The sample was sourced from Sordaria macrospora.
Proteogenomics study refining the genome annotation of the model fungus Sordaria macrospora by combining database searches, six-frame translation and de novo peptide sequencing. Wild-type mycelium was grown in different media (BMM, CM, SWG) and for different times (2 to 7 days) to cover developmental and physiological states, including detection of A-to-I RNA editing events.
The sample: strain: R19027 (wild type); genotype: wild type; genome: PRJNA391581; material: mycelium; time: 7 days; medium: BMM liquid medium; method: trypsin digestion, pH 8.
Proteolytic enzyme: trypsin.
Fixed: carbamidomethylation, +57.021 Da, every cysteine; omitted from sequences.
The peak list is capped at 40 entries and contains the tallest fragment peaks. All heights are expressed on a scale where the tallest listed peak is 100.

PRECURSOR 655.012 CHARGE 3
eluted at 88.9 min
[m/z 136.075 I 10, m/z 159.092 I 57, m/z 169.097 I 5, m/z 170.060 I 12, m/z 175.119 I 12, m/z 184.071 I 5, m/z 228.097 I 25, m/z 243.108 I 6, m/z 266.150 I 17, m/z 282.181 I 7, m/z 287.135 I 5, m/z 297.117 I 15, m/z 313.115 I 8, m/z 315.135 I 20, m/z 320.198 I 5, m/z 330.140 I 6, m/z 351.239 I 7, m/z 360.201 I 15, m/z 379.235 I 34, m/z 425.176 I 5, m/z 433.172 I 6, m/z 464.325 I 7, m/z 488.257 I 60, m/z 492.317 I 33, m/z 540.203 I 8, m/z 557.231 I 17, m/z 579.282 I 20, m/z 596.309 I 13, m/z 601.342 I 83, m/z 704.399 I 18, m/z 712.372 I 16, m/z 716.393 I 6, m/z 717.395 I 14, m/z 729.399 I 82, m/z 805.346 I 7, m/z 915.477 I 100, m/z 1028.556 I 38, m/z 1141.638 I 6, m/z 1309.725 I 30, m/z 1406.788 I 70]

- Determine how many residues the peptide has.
  17 residues long.

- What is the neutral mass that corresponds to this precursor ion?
  Taking the proton mass 1.00728 off the m/z and then multiplying by 3 gives 1962.014 Da.

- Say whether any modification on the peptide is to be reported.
  Modified: yes (acetylation on the N-terminus).

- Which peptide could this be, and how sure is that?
  [Acetyl]-ANSQNPPALLWQIQNAR
Confidence in the match: 0.99

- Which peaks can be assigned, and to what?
  915.477 (y7), 601.342 (y5), 729.399 (y6), 1406.788 (y12), 488.257 (y4), 159.092 (immonium W), 1028.556 (y8), 379.235 (int(PPAL)), 492.317 (int(PPALL)), 1309.725 (y11), 228.097 (b2), 266.150 (int(PPA)), 557.231 (b5), 712.372 (y6-NH3), 360.201 (y3), 297.117 (b3-H2O), 175.119 (y1), 540.203 (b5-NH3), 805.346 (b8-NH3), 282.181 (int(PAL)), 1141.638 (y9), 330.140 (int(NSQ)), 243.108 (int(QN)), 169.097 (int(PA)), 287.135 (a3), 425.176 (b4-H2O)

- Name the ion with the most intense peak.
  The m/z 915.477 peak is y7, meaning the last 7 residues (WQIQNAR), charge 1+.

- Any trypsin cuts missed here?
  No, none.

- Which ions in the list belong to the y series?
  y1, y3, y4, y5, y6, y7, y8, y9, y11 and y12.